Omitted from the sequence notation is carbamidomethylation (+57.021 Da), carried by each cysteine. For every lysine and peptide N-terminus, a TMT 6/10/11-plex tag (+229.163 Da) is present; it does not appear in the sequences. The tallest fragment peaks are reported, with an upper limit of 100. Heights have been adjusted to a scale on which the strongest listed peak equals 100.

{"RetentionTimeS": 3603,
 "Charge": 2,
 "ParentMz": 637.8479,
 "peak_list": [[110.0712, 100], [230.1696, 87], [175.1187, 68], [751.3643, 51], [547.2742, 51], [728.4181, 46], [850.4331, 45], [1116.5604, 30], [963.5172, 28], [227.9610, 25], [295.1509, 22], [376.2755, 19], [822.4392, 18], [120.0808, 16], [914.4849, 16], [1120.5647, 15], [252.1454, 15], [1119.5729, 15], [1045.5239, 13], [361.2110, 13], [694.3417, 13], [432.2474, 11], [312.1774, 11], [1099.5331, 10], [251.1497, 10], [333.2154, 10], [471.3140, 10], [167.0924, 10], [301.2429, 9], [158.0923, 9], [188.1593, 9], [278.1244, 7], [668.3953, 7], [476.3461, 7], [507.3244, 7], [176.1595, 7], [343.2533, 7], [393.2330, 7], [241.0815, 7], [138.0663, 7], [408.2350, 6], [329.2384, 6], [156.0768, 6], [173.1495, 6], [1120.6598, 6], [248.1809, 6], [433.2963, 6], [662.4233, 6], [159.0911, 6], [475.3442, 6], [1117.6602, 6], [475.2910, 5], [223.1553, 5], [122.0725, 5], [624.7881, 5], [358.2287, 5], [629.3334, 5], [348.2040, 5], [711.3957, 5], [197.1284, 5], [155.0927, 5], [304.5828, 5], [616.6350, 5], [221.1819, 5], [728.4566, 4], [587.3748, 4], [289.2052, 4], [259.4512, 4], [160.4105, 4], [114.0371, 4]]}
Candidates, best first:
  MADFGVLHR (very high)
PTMs: only the fixed ones
Formula: C54[13C]4H92N15[15N]O14S
Monoisotopic mass: 1273.6804 Da
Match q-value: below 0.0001
Protein match: threonine--tRNA ligase (ThrRS, Q8MRL7)
Protein positions: 460-468
Organism: Drosophila melanogaster
Observed mass: 1273.681 Da
Fragment annotation: imm(H) 110.0712, whole tag 230.1696, y1 175.1187, b5 751.3643, b3 547.2742, y6 728.4181, b6 850.4331, b7 963.5172, y2-NH3 295.1509, a6 822.4392, imm(F) 120.0808, y8 914.4849, b1 361.2110, b4 694.3417, b2 432.2474, y2 312.1774, int. LH 251.1497, a1 333.2154, y1-NH3 158.0923, y3-NH3 408.2350, int. LH-CO 223.1553, p-NH3++ 629.3334, y6-NH3 711.3957

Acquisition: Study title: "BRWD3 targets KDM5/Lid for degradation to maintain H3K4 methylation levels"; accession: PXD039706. The sample was sourced from Drosophila melanogaster. Sample conditions: material: embryos; time: 18-24 h after egg laying; extract: anti-HA immunoprecipitation; mixed conditions: BRWD3-HA IP and Oregon-R control IP, 3 replicates each. The protease here was trypsin. Fragmentation: HCD; instrument: Orbitrap Fusion.